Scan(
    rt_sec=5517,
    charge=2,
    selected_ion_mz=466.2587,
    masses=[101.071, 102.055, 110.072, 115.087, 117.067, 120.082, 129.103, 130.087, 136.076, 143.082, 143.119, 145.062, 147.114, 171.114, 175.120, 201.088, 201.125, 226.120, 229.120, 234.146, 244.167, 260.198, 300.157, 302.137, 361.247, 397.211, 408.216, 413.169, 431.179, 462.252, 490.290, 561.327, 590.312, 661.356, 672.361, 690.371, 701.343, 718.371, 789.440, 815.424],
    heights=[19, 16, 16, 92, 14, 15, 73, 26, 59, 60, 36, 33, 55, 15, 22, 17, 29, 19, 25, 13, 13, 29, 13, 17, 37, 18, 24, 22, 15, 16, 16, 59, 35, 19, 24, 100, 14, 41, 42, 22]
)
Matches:
* AAVEAETLK (prob. 99%)
Elemental formula: C40H70N10O15 | Calculated monoisotopic mass: 930.5022 Da | Precursor mass error: +0.7 ppm | Matched intensity: 65% | Backbone bonds with an ion: 7 of 8 | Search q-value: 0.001 | Measured neutral mass: 930.503 Da | Order not fixed by the main ion series: none
Matched peaks: {"Imm-E": 102.06, "a2": 115.09, "y1-H2O": 129.10, "y1-NH3": 130.09, "b2": 143.08, "int(AV-CO)": 143.12, "y1": 147.11, "int(AV)": 171.11, "int(EA)": 201.09, "int(VE-CO)": 201.13, "int(VE)": 229.12, "y2": 260.20, "int(AVE)": 300.16, "int(AET)": 302.14, "y3": 361.25, "int(EAET)": 431.18, "y4": 490.29, "y5": 561.33, "y6-H2O": 672.36, "y6": 690.37, "y7": 789.44}

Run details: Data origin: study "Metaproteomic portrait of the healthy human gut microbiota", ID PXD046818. Recorded for this sample: organism: human gut metagenome; material: feces; clinical group: healthy. The digesting enzyme was trypsin. The instrument was orbitrap, and the fragmentation method was HCD.